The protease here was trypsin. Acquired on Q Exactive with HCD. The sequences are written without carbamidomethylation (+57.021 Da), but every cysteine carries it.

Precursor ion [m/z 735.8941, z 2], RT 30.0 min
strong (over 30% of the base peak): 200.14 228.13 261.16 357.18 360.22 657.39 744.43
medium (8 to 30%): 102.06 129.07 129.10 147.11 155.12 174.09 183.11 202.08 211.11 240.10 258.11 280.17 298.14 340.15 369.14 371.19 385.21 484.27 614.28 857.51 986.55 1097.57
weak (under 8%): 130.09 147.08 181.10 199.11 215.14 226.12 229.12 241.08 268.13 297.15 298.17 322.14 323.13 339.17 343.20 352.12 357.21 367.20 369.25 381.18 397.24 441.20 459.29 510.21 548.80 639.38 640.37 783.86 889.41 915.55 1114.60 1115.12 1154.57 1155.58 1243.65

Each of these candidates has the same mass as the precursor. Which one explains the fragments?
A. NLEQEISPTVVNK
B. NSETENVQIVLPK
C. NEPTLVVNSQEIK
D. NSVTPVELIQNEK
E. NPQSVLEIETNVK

A, that is, NLEQEISPTVVNK.

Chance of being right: 0.99
Ions assigned:
m/z 102.06: imm(E)
m/z 129.10: y_1-H2O
m/z 130.09: y_1-NH3
m/z 147.11: y_1
m/z 181.10: int. PT-H2O
m/z 199.11: int. PT
m/z 200.14: a_2
m/z 211.11: b_2-NH3
m/z 228.13: b_2
m/z 240.10: int. EQ-H2O
m/z 258.11: int. EQ
m/z 261.16: y_2
m/z 339.17: b_3-H2O
m/z 340.15: b_3-NH3
m/z 343.20: y_3-NH3
m/z 357.18: b_3
m/z 360.22: y_3
m/z 371.19: int. LEQ
m/z 385.21: int. SPTV
m/z 397.24: int. PTVV
m/z 459.29: y_4
m/z 548.80: y_10-H2O^2
m/z 614.28: b_5
m/z 639.38: y_6-H2O
m/z 640.37: y_6-NH3
m/z 657.39: y_6
m/z 744.43: y_7
m/z 857.51: y_8
m/z 986.55: y_9
m/z 1097.57: y_10-NH3
m/z 1243.65: y_11